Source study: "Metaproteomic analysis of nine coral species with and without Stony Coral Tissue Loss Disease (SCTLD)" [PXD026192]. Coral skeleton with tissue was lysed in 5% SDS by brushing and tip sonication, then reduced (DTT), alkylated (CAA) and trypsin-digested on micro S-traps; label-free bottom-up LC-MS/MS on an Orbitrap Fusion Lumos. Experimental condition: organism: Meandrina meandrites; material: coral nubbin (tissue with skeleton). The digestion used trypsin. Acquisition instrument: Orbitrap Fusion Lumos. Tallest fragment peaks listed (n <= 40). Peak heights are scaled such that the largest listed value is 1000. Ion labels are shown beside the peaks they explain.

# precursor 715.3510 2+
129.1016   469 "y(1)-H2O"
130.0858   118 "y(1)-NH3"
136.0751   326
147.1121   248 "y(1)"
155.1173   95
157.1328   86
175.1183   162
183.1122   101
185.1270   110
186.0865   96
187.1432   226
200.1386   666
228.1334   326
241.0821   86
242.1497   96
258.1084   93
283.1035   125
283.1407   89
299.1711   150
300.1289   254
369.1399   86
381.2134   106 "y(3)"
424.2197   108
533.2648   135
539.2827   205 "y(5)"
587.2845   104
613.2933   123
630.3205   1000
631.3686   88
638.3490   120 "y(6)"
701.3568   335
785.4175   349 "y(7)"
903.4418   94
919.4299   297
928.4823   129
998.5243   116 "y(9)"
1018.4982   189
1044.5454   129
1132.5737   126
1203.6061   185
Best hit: SSQENVFVSASFK, 0.99
Modified residues: none
Intensity explained: 22%
Observed mass: 1428.687 Da
Order not shown by the fragments: S1-E4, N5-V6, S9-A10, S11-F12